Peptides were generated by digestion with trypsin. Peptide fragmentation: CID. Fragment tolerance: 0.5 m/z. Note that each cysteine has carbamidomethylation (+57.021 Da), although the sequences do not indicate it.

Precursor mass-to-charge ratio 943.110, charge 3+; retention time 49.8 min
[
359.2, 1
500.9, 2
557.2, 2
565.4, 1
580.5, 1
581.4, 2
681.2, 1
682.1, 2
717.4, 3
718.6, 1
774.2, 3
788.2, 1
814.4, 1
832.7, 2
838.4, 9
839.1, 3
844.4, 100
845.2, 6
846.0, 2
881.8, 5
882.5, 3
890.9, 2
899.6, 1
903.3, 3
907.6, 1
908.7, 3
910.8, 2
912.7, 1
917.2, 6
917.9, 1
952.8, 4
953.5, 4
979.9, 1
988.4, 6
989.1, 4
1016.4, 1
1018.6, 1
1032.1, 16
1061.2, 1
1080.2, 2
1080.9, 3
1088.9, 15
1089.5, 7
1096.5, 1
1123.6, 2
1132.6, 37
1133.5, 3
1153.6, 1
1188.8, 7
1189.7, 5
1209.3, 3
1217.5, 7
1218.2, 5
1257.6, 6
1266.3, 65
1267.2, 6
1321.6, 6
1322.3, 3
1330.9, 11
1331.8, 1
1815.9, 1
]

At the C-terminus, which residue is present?
Arginine, symbol R.

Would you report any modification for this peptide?
Negative.

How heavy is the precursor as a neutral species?
Using (m/z − 1.00728) × 3, the mass is 2826.308 Da.

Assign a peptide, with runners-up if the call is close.
APEPGLSNSAAASQWSLCPADEEQRR
Est. probability: 0.99
Alternatives: nothing close

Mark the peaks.
844.4 is y23 3+; 1088.9 is y19 2+; 838.4 is y13 2+ or y23-H2O 3+; 1217.5 is y22 2+; 1188.8 is y21 2+; 917.2 is y15 2+; 988.4 is y17 2+; 952.8 is y16 2+; 774.2 is y12 2+; 903.3 is y7; 717.4 is y5; 1153.6 is b13; 718.6 is y5 13C